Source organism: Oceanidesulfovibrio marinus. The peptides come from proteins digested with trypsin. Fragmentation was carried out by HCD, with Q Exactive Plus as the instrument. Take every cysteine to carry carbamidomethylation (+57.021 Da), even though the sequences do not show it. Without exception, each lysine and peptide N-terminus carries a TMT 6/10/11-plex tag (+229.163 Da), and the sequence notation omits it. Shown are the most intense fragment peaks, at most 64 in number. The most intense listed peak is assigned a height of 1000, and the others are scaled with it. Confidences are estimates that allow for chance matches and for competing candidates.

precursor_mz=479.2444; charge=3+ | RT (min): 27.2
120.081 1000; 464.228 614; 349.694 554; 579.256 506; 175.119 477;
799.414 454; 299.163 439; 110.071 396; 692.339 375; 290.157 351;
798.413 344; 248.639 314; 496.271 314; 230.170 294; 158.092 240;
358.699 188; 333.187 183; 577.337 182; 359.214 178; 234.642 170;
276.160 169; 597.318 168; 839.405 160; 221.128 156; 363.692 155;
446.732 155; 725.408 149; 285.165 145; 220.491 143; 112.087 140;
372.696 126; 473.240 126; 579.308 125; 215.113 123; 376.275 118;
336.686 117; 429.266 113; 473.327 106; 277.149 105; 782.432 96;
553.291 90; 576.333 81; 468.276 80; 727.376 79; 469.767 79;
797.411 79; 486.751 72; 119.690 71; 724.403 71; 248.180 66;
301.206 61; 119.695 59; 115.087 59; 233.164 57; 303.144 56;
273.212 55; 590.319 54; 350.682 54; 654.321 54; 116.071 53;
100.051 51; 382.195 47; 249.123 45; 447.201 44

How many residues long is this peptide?
The peptide is 10 residues long.

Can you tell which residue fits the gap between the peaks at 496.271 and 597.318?
The gap is 101.047, which matches threonine (T), residue mass 101.048.

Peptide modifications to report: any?
No modification to report.

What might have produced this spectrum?
EHTFLDMGTR, 99%

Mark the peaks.
175.119 (y1+) | 333.187 (y3+) | 464.228 (y4+) | 579.256 (y5+) | 692.339 (y6+) | 839.405 (y7+) | 359.214 (b1+) | 496.271 (b2+) | 248.639 (b2++) | 597.318 (b3+) | 299.163 (b3++) | 372.696 (b4++) | 486.751 (b6++) | 158.092 (y1-NH3+) | 447.201 (y4-NH3+) | 579.308 (b3-H2O+) | 290.157 (b3-H2O++) | 363.692 (b4-H2O++) | 468.276 (a2+) | 473.240 (p-H2O+++) | 221.128 (int(TF-CO)) | 249.123 (int(TF)) | 110.071 (imm(H)) | 112.087 (imm(R-NH3)) | 120.081 (imm(F)) | 230.170 (tag ion)